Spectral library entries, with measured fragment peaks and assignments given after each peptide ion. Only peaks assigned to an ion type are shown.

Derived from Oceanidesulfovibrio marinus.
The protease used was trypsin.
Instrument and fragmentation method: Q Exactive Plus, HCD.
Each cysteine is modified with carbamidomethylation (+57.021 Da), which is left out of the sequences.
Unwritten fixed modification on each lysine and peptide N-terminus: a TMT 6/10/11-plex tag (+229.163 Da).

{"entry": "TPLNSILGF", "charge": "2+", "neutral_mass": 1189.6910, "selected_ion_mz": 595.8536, "mz": [742.429, 166.086, 724.419, 855.513, 223.108, 655.397, 120.081, 541.354, 331.217, 336.191, 827.520, 171.113, 184.072, 211.144, 837.503, 230.170, 968.596, 714.433, 173.128, 1025.613, 201.123, 202.082, 412.218, 303.222, 143.118, 199.181, 325.187, 513.359, 227.175, 205.097], "intensity": [10000, 4963, 4631, 4495, 3928, 2979, 2615, 2532, 1913, 1365, 1326, 1322, 973, 830, 753, 652, 587, 559, 406, 340, 293, 261, 250, 243, 241, 237, 208, 202, 162, 136], "annotation": ["b5", "y1", "b5-H2O", "b6", "y2", "b4", "F immonium", "b3", "b1", "y3", "a6", "LG internal", "NS-H2O internal", "PL internal", "b6-H2O", "intact tag", "b7", "a5", "SI-CO internal", "b8", "SI internal", "NS internal", "PLNS internal", "a1", "LG-CO internal", "IL-CO internal", "PLN internal", "a3", "IL internal", "y2-H2O"]}
Confidence: confident, 99%

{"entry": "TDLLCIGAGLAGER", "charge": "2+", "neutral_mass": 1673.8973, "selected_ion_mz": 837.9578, "mz": [230.170, 175.119, 446.244, 133.043, 828.951, 730.381, 331.217, 559.329, 1229.667, 1003.492, 672.415, 1116.585, 833.431, 832.432, 102.055, 344.155, 415.193, 945.524, 843.467, 112.087, 158.092], "intensity": [10000, 5222, 5161, 3306, 1636, 1502, 1476, 1447, 1387, 1386, 1365, 1113, 966, 906, 756, 692, 684, 679, 663, 638, 589], "annotation": ["intact tag", "y1", "b2", "C(cam) immonium", "parent-H2O²⁺", "y8", "b1", "b3", "y12", "y10", "b4", "y11", "b5 isotope", "b5", "E immonium", "y3-NH3", "y4-NH3", "b6", "y9", "R-NH3 immonium", "y1-NH3"]}
Confidence: confident, 99%

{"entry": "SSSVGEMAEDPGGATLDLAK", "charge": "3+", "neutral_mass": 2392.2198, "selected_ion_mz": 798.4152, "mz": [230.170, 376.275, 447.312, 1222.544, 776.392, 675.424, 560.396, 586.348, 283.140, 212.103, 104.053, 788.507, 907.438, 1171.689, 889.554, 1107.515, 978.472, 590.335, 577.343, 102.055, 316.114, 317.201], "intensity": [10000, 8624, 5511, 5216, 4558, 4489, 3790, 2548, 2139, 2130, 1909, 1760, 1696, 1519, 1498, 1460, 1447, 1394, 974, 869, 804, 729], "annotation": ["intact tag", "y1", "y2", "b10", "b6", "y4", "y3", "y10²⁺", "PGGA internal", "PGG internal", "M immonium", "y5", "b7", "y10", "y6", "b9", "b8", "b4", "y10-H2O²⁺", "E immonium", "AED internal", "b1"]}
Confidence: confident, 99%

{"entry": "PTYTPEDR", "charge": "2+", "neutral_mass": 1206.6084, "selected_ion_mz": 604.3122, "mz": [175.119, 230.170, 290.145, 692.382, 918.478, 1033.502, 591.333, 136.075, 595.309, 499.214, 428.271, 273.118, 158.092, 516.239, 112.087, 780.344, 789.443, 342.128, 890.475, 664.385, 157.107, 617.282], "intensity": [10000, 6654, 5764, 2849, 2208, 1870, 1286, 1238, 999, 885, 816, 754, 734, 705, 597, 449, 446, 411, 402, 344, 308, 296], "annotation": ["y1", "intact tag", "y2", "b4", "b6", "b7", "b3", "Y immonium", "parent-H2O²⁺", "y4-NH3", "b2", "y2-NH3", "y1-NH3", "y4", "R-NH3 immonium", "y6", "b5", "PED internal", "a6", "a4", "y1-H2O", "y5"]}
Confidence: confident, 98%